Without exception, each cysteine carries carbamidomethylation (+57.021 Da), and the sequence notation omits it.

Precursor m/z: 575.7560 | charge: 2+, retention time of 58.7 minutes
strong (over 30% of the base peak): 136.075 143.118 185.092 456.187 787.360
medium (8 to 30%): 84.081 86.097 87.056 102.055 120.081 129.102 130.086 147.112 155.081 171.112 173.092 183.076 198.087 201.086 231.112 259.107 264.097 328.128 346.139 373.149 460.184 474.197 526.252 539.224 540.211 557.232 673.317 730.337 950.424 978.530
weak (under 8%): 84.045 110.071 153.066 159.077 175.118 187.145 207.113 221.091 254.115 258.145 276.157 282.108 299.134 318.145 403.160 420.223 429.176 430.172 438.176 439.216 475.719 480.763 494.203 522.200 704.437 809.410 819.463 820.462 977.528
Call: EAYGGFSYEK
Confidence: 99%
Calculated monoisotopic mass: 1149.4979 Da | Cleavages seen: 8 of 9 | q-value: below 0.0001 | Protein match: YdeO (BATR1942_00235, A0ABN3Z8S4) | Taxon: Bacillus atrophaeus
Fragment annotation: 84.045 (imm. E-H2O), 84.081 (imm. K-NH3), 102.055 (a1+), 120.081 (imm. F), 129.102 (y1-H2O+), 130.086 (y1-NH3+), 136.075 (imm. Y), 147.112 (y1+), 173.092 (a2+), 183.076 (b2-H2O+), 201.086 (b2+), 258.145 (y2-H2O+), 276.157 (y2+), 346.139 (b3-H2O+), 403.160 (b4-H2O+), 439.216 (y3+), 460.184 (b5-H2O+), 475.719 (y8++), 526.252 (y4+), 673.317 (y5+), 730.337 (y6+), 787.360 (y7+), 950.424 (y8+)

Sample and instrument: The analysed material came from Bacillus atrophaeus ATCC 9372. Experimental condition: strain: ATCC 9372; material: spores; extract: SDS-PAGE single band, trypsin digest. Cleavage enzyme: trypsin. Spectra were acquired on Q Exactive HF.